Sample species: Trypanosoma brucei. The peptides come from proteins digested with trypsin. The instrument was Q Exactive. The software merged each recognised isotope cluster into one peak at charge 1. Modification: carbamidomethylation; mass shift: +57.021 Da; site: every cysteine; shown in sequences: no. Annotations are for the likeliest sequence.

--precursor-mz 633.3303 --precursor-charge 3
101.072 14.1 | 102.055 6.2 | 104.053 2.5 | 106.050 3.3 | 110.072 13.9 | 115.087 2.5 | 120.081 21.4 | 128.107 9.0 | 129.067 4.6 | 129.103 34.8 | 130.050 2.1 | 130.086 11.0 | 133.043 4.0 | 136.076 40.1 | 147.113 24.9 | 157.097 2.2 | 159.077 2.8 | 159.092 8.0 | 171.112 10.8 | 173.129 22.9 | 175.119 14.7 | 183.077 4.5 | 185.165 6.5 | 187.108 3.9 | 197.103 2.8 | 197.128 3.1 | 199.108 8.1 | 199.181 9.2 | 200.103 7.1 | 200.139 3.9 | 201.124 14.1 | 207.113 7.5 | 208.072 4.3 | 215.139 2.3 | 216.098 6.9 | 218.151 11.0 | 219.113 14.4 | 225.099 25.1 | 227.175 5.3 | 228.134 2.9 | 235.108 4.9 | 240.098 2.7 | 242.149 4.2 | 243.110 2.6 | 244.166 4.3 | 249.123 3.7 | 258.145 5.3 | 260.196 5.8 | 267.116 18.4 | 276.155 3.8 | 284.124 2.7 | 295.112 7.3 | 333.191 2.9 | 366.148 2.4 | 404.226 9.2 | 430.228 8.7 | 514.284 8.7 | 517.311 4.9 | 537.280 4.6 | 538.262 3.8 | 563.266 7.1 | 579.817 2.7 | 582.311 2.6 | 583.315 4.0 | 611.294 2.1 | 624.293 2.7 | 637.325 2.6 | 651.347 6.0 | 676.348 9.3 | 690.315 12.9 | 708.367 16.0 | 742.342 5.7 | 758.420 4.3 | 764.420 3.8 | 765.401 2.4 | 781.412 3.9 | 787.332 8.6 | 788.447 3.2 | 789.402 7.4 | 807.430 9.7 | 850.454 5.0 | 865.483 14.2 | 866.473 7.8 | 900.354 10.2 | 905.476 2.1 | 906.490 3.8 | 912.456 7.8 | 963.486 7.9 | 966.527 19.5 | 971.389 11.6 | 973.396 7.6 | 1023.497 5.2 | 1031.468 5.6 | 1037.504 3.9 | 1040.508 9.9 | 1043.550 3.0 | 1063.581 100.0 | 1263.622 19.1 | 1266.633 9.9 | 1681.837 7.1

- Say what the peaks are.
  101.072 imm Q; 102.055 imm E; 110.072 imm H; 129.103 y1-H2O; 130.086 y1-NH3; 147.113 y1; 187.108 b2; 258.145 y2-H2O; 276.155 y2; 404.226 b8(2+); 430.228 y8-NH3(2+); 537.280 y10-H2O(2+); 538.262 b5; 563.266 y5; 637.325 b6; 676.348 y6; 708.367 b7; 807.430 b8; 963.486 y9

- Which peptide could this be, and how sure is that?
  VSVDHVAVQSSLLSAEEK
Confidence: fairly high